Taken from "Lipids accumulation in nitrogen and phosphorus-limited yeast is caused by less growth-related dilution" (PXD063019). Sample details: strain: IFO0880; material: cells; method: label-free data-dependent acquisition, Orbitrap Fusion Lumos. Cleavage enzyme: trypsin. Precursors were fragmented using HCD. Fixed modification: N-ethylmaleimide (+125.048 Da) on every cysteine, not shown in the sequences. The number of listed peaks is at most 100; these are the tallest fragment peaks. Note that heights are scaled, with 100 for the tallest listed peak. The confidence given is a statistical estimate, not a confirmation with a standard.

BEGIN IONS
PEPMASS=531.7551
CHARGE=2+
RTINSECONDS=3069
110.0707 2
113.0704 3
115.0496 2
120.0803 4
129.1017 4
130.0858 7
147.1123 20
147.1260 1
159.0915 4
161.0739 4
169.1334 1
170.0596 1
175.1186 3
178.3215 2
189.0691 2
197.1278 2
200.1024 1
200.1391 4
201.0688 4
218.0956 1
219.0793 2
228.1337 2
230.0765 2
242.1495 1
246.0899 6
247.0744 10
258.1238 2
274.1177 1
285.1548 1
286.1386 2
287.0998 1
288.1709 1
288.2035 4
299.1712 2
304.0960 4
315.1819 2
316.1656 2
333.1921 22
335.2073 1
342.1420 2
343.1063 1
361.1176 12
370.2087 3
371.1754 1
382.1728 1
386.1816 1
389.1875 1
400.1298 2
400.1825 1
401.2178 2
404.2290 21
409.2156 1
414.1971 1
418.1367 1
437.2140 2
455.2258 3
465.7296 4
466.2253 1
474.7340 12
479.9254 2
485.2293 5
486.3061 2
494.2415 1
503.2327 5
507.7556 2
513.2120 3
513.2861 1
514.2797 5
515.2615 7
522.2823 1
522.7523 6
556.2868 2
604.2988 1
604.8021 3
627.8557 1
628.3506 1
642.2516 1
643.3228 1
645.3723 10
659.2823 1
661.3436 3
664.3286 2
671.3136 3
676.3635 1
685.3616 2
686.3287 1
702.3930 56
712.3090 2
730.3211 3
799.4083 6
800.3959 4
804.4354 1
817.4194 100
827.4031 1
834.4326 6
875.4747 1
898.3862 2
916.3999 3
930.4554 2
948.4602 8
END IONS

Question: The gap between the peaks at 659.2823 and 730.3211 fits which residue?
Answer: Spacing 71.0388 -> alanine (A), residue mass 71.0371.

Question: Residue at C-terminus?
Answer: Lysine [K].

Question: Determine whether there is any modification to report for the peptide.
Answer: No modifications to list.

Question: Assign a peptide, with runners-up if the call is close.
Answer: GGMDGLQAWK
Match probability: 0.99

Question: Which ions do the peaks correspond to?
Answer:
817.4194,y7
702.3930,y6
333.1921,y2
404.2290,y3
147.1123,y1
361.1176,b4
474.7340,y8++
247.0744,internal MD
645.3723,y5
948.4602,y8
130.0858,y1-NH3
515.2615,y4-NH3
246.0899,b3
799.4083,y7-H2O
522.7523,prec-H2O++
514.2797,y4-H2O
304.0960,internal GMD
161.0739,internal GM-CO
159.0915,imm. W
129.1017,y1-H2O
465.7296,y8-H2O++
800.3959,y7-NH3
916.3999,b9
730.3211,b8
370.2087,internal GLQA
513.2120,b6-H2O
115.0496,b2
712.3090,b8-H2O
189.0691,internal GM
299.1712,internal GLQ
400.1298,b5-H2O
316.1656,y2-NH3
898.3862,b9-H2O
315.1819,y2-H2O
930.4554,y8-H2O
286.1386,internal DGL
685.3616,y6-NH3
258.1238,internal AW
219.0793,internal MD-CO
659.2823,b7
218.0956,a3
466.2253,y8-NH3++
343.1063,b4-H2O
418.1367,b5
414.1971,internal DGLQ
628.3506,y5-NH3
494.2415,y9-H2O++
386.1816,internal QAW
409.2156,y7++
242.1495,internal LQ
200.1024,internal QA
642.2516,b7-NH3

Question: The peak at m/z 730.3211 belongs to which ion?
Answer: The m/z 730.3211 peak is b8, meaning the first 8 residues (GGMDGLQA), charge 1+.

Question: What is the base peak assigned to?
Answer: m/z 817.4194 is assigned as y7, that is, the last 7 residues (DGLQAWK), charge 1+.

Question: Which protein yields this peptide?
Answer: RHTO0S11e04764g1_1 (RHTO0S_11e04764g, A0A061B793, Rhodotorula toruloides), residues 316 to 325 (not unique: other genes encoding it, 2).